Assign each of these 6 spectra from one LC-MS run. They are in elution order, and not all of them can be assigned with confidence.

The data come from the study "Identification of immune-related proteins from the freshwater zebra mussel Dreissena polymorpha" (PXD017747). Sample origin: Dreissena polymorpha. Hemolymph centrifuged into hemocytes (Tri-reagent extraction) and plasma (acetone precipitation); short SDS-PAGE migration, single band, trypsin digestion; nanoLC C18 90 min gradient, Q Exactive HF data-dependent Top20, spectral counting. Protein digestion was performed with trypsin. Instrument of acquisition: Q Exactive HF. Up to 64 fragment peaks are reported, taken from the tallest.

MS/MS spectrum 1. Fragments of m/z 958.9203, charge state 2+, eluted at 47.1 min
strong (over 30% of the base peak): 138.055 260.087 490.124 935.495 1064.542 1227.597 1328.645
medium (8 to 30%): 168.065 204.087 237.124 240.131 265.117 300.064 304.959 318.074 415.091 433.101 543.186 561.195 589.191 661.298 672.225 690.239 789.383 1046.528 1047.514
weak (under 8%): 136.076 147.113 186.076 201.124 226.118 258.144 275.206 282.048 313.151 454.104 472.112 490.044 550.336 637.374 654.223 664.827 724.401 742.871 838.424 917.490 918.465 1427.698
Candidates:
1) C(+39.99)SSDGVTYEPNSSFQKK	0.70
2) something else	0.30
Neutral mass: 1915.826 Da
Assignments:
mz,ion
147.113,y1
275.206,y2
550.336,y4
637.374,y5
724.401,y6
935.495,y8
1064.542,y9
1227.597,y10
1328.645,y11
664.827,y11 2+
1427.698,y12
742.871,y13 2+
318.074,b3
433.101,b4
490.124,b5
589.191,b6
690.239,b7
917.490,y8-H2O
918.465,y8-NH3
1046.528,y9-H2O
1047.514,y9-NH3
300.064,b3-H2O
415.091,b4-H2O
472.112,b5-H2O
672.225,b7-H2O
561.195,a6
201.124,int VT
237.124,int TY-CO
258.144,int GVT
260.087,int SDG
265.117,int TY
136.076,immonium Y

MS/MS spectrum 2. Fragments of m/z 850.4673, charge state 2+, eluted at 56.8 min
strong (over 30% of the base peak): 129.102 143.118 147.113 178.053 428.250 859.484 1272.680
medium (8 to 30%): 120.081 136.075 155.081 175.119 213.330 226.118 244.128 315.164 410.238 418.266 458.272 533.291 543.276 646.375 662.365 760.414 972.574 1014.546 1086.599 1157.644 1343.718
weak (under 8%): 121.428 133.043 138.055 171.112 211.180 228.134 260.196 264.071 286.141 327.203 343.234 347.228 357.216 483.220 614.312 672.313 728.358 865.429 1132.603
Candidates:
1) IDKADANILK(+57.02)LDASR	0.60
2) IDKADANILKLD(+57.02)ASR	0.10
3) something else	0.30
The doubt is over which residue is modified.
Neutral mass: 1698.920 Da
Assignments (best match):
mz,ion
175.119,y1
859.484,y7
972.574,y8
1157.644,y10
1272.680,y11
1343.718,y12
357.216,b3
428.250,b4
543.276,b5
614.312,b6
728.358,b7
410.238,b4-H2O
315.164,int DKA

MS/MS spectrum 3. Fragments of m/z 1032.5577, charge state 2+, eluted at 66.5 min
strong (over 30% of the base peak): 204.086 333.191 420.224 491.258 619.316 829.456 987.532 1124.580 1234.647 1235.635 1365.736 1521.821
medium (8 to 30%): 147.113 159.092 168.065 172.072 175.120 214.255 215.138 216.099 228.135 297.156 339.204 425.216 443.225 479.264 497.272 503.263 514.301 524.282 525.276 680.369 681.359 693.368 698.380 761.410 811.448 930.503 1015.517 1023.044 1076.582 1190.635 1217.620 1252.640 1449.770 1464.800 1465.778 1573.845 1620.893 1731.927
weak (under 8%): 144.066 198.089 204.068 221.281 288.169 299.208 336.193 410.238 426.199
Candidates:
1) GGINTVGVLQHGTPLGAASWK at M+1	0.99
Formula: C92H147N27O27; Backbone bonds with an ion: 15 of 20; Protein match: Uncharacterized protein (DPMN_045246, A0A9D4HZQ6); Neutral mass: 2063.101 Da (M+1 peak)
Assignments:
mz,ion
147.113,y1
333.191,y2
420.224,y3
491.258,y4
619.316,y6
829.456,y8
930.503,y9
987.532,y10
1124.580,y11
1252.640,y12
1365.736,y13
1464.800,y14
1521.821,y15
761.410,y15 2+
1620.893,y16
228.135,b3
443.225,b5
698.380,b8
1076.582,b11
1234.647,b13
811.448,y8-H2O
1235.635,y12-NH3
425.216,b5-H2O
426.199,b5-NH3
524.282,b6-H2O
525.276,b6-NH3
680.369,b8-H2O
681.359,b8-NH3
1217.620,b13-NH3
1023.044,precursor-H2O 2+
198.089,int NT-H2O
216.099,int NT
339.204,int PLGA
410.238,int PLGAA
497.272,int PLGAAS
159.092,immonium W

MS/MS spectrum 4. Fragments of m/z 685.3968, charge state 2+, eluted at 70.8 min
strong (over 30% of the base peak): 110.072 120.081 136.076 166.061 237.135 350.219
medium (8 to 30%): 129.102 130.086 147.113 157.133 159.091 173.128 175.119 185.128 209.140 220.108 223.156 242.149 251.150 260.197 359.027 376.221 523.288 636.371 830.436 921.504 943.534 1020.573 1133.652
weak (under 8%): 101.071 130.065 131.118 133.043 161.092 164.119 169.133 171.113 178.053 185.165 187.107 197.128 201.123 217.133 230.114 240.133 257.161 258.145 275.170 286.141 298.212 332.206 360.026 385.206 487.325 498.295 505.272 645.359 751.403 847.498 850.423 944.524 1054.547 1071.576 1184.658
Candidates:
1) ALLQLNNDNILK at M+1	0.99
Formula: C60H105N17O19; Backbone bonds with an ion: 6 of 11; Protein match: Alpha-2-macroglobulin domain-containing protein (DPMN_092858, A0A9D4L237); Neutral mass: 1368.779 Da (M+1 peak)
Assignments:
mz,ion
147.113,y1
260.197,y2
487.325,y4
830.436,y7
1071.576,y9
1184.658,y10
185.128,b2
298.212,b3
129.102,y1-H2O
130.086,y1-NH3
1054.547,y9-NH3
636.371,b6-NH3
157.133,a2
101.071,immonium Q

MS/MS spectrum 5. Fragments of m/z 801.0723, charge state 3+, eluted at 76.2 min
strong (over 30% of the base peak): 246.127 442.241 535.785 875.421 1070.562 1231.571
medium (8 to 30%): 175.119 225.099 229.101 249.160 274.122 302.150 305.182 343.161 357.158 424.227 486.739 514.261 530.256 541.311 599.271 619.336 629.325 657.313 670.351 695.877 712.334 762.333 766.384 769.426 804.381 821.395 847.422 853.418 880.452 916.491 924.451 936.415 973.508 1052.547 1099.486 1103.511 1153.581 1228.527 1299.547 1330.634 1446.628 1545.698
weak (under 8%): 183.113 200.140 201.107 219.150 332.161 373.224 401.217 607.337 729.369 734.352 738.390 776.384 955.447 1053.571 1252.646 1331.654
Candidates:
1) IYGWHFAPMQVPGFVEVHSAK at M+1	0.99
Formula: C115H162N28O27S; Backbone bonds with an ion: 14 of 20; Protein match: Uncharacterized protein (DPMN_109762, A0A9D4KAV0); Neutral mass: 2400.195 Da (M+1 peak)
Assignments:
mz,ion
305.182,y3
442.241,y4
541.311,y5
670.351,y6
769.426,y7
916.491,y8
973.508,y9
1070.562,y10
535.785,y10 2+
657.313,b5
804.381,b6
875.421,b7
486.739,b8 2+
1103.511,b9
1231.571,b10
1330.634,b11
200.140,y2-H2O
424.227,y4-H2O
1052.547,y10-H2O
734.352,b13-NH3 2+
249.160,a2
776.384,a6
847.422,a7
201.107,int PM-CO
225.099,int HS
229.101,int PM
302.150,int PGF
357.158,int PMQ
401.217,int VPGF
629.325,int PGFVEV

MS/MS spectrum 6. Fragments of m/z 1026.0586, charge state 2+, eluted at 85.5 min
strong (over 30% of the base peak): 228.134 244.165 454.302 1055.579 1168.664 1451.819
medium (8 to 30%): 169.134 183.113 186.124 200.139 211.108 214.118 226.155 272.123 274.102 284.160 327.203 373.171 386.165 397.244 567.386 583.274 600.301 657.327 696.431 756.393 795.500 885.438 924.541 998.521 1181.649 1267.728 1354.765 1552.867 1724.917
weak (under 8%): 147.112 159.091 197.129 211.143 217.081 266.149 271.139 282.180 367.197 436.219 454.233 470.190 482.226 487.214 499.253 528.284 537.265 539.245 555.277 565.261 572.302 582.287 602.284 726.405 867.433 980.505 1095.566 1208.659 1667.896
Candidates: not identified
Neutral mass: 2050.103 Da